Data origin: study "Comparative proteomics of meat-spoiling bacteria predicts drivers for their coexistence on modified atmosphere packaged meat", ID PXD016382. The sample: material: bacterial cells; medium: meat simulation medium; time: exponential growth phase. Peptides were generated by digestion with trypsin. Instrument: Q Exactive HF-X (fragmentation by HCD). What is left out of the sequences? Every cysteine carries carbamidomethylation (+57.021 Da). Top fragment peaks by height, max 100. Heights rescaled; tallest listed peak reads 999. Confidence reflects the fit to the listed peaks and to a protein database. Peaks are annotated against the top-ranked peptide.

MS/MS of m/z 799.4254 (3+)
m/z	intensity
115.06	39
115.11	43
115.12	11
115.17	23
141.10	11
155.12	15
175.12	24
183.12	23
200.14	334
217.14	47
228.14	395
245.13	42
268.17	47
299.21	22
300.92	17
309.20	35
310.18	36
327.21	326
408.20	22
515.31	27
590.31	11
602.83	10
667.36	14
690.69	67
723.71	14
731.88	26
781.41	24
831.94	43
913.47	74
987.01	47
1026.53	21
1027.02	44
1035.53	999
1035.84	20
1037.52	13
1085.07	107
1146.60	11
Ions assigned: 175.12 = y1 | 200.14 = a2 | 217.14 = PF-28 internal | 228.14 = b2 | 245.13 = PF internal | 299.21 = a3 | 309.20 = b3-18 | 310.18 = b3-17 | 327.21 = b3 | 408.20 = PFY internal | 515.31 = y4 | 602.83 = y10(2+) | 667.36 = y11(2+) | 690.69 = y17(3+) | 723.71 = y18(3+) | 731.88 = y12(2+) | 781.41 = y13(2+) | 831.94 = y14(2+) | 913.47 = y15(2+) | 987.01 = y16(2+) | 1026.53 = y17-18(2+) | 1027.02 = y17-17(2+) | 1035.53 = y17(2+) | 1085.07 = y18(2+)
What it could be:
- NLVPFYTVEEFVNSLESPRR (firm)
Formula: C109H166N28O33
Matched intensity: 91%
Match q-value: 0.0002
Precursor neutral mass: 2395.254 Da
Residues whose order the peaks leave open: N1-L2, F11-E16, S17-R19